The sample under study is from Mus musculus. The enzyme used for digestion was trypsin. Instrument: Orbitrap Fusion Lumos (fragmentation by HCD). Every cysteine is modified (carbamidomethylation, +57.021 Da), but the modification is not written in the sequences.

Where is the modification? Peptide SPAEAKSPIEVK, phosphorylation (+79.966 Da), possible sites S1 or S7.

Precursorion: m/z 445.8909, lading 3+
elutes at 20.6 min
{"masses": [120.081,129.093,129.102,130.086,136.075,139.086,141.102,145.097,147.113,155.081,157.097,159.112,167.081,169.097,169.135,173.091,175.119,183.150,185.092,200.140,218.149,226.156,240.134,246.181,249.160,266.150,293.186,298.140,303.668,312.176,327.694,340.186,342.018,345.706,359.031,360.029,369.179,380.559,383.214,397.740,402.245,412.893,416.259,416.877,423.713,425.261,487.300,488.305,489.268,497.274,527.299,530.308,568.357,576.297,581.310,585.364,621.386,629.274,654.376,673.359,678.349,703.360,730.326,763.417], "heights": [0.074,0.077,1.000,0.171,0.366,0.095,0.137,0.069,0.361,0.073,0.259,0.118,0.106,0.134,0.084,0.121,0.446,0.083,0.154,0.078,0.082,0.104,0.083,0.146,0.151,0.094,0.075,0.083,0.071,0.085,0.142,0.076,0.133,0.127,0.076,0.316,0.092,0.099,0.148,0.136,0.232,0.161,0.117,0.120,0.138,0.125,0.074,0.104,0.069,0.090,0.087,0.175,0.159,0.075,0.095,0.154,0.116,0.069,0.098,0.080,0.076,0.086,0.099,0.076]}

Putting the modification on S7 matches b2 at 185.092 and y10²⁺ at 576.297; putting it on S1 does not. The site is S7, that is, SPAEAKS(ph)PIEVK.

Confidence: secure, 99%
Annotation: 129.10 = y1-H2O | 130.09 = y1-NH3 | 147.11 = y1 | 157.10 = a2 | 167.08 = b2-H2O | 185.09 = b2 | 246.18 = y2 | 293.19 = y5²⁺ | 298.14 = PAE internal | 327.69 = y6-H3PO4²⁺ | 340.19 = PIE internal | 369.18 = PAEA internal | 416.88 = y11³⁺ | 488.31 = y4 | 497.27 = PAEAK internal | 527.30 = y10-H3PO4²⁺ | 576.30 = y10²⁺ | 585.36 = y5 | 654.38 = y6-H3PO4